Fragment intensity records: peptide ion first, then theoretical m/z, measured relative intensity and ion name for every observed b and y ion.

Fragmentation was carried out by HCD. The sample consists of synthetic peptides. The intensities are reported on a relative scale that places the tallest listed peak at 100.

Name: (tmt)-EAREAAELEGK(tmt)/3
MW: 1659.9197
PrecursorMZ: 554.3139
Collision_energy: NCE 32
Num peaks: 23
293.679 14 b3++
338.216 6 y4++
358.200 16 b4++
359.213 15 b1+
376.276 18 y1+
393.719 11 b5++
429.238 21 b6++
433.297 91 y2+
493.759 100 b7++
550.301 38 b8++
562.340 79 y3+
614.822 70 b9++
643.333 6 b10++
651.864 49 y10++
675.424 66 y4+
804.466 16 y5+
857.468 6 b6+
875.504 10 y6+
946.541 11 y7+
986.510 12 b7+
1075.583 6 y8+
1099.594 6 b8+
1228.637 4 b9+

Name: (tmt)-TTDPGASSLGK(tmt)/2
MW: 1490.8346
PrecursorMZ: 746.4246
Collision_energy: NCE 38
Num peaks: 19
331.218 12 b1+
376.276 10 y1+
432.266 7 b2+
433.297 18 y2+
473.282 1 y8++
546.381 8 y3+
547.292 100 b3+
633.413 7 y4+
644.345 1 b4+
701.367 3 b5+
720.445 9 y5+
772.404 4 b6+
848.504 5 y7+
859.436 2 b7+
945.557 63 y8+
1059.552 3 b9+
1060.584 3 y9+
1116.573 1 b10+
1161.631 3 y10+

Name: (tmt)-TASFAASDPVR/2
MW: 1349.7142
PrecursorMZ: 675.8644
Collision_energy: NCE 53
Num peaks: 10
175.119 100 y1+
274.187 7 y2+
331.218 29 b1+
371.240 76 y3+
402.255 22 b2+
486.267 1 y4+
489.287 35 b3+
636.355 21 b4+
707.393 11 b5+
778.430 2 b6+

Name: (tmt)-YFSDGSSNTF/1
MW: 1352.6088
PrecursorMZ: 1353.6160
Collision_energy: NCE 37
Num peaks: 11
166.086 1 y1+
267.134 1 y2+
393.234 100 b1+
540.302 42 b2+
627.334 21 b3+
742.361 100 b4+
799.382 23 b5+
886.414 17 b6+
973.446 8 b7+
1087.489 13 b8+
1188.537 2 b9+

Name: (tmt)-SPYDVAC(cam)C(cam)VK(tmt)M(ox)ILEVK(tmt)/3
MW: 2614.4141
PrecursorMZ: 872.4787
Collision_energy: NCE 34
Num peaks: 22
317.202 100 b1+
376.276 94 y1+
475.344 44 y2+
604.387 25 y3+
667.928 12 y7++
692.345 75 b4+
717.471 38 y4+
791.414 12 b5+
797.477 6 y9++
819.923 38 b10++
830.555 19 y5+
862.451 25 b6+
877.493 12 y10++
893.441 19 b11++
913.011 12 y11++
949.983 12 b12++
962.545 31 y12++
977.590 12 y6+
1006.525 19 b13++
1071.046 19 b14++
1120.580 12 b15++
1150.117 31 y15++

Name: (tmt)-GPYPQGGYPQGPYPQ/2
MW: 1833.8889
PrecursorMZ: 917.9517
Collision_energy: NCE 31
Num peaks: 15
147.076 9 y1+
244.129 100 y2+
287.192 1 b1+
407.193 3 y3+
504.245 3 y4+
547.308 17 b3+
561.267 8 y5+
772.419 8 b5+
786.378 15 y7+
829.441 4 b6+
886.462 20 b7+
1049.525 53 b8+
1274.637 18 b10+
1331.658 12 b11+
1591.774 9 b13+

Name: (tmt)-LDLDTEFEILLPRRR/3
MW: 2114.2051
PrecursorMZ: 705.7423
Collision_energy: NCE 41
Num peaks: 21
175.119 100 y1+
292.691 3 y4++
331.220 4 y2+
343.254 14 b1+
349.233 2 y5++
405.775 1 y6++
458.281 41 b2+
462.317 7 y7++
571.365 10 b3+
584.374 3 y4+
600.372 3 y9++
686.392 43 b4+
715.417 4 y11++
787.440 11 b5+
829.473 2 y13++
893.003 1 b13++
916.482 26 b6+
971.054 4 b14++
1063.551 6 b7+
1192.594 9 b8+
1305.678 2 b9+

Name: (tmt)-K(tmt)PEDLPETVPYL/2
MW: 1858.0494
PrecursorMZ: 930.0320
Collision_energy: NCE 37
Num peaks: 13
295.165 83 y2+
392.218 78 y3+
491.286 2 y4+
569.847 27 b6++
587.428 100 b1+
634.369 95 b7++
684.892 54 b8++
734.427 5 b9++
813.523 5 b3+
928.550 68 b4+
1041.635 29 b5+
1267.730 10 b7+
1368.777 7 b8+

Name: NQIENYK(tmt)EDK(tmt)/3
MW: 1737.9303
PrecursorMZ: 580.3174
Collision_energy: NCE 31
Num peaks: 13
243.109 44 b2+
356.193 12 b3+
376.276 16 y1+
485.235 3 b4+
489.305 25 y4++
491.303 7 y2+
570.837 23 y5++
620.345 15 y3+
627.858 45 y6++
692.380 100 y7++
748.922 98 y8++
762.342 1 b6+
812.951 1 y9++

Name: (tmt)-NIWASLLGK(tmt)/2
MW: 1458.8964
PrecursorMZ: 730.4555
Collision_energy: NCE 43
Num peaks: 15
344.213 100 b1+
376.276 16 y1+
433.297 38 y2+
457.297 49 b2+
546.381 22 y3+
643.377 21 b3+
659.465 9 y4+
714.414 16 b4+
746.497 14 y5+
801.446 17 b5+
817.534 16 y6+
914.530 6 b6+
1003.614 8 y7+
1027.614 2 b7+
1116.698 2 y8+

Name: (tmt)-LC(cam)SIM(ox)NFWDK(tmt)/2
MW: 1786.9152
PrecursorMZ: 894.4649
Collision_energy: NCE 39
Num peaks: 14
343.254 38 b1+
376.276 100 y1+
491.303 23 y2+
503.285 24 b2+
590.317 32 b3+
677.382 21 y3+
703.401 24 b4+
824.450 10 y4+
850.436 3 b5+
938.493 10 y5+
964.479 4 b6+
1085.529 1 y6+
1111.548 2 b7+
1412.654 1 b9+

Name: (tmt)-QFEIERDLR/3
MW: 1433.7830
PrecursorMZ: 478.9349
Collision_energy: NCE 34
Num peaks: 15
120.081 4 imm F
175.119 12 y1+
280.169 5 y4++
288.203 84 y2+
358.229 9 b1+
401.233 11 y6++
403.230 3 y3+
505.297 12 b2+
516.787 7 b6++
539.288 3 y8++
574.301 100 b7++
630.843 4 b8++
634.340 22 b3+
747.424 4 b4+
876.466 3 b5+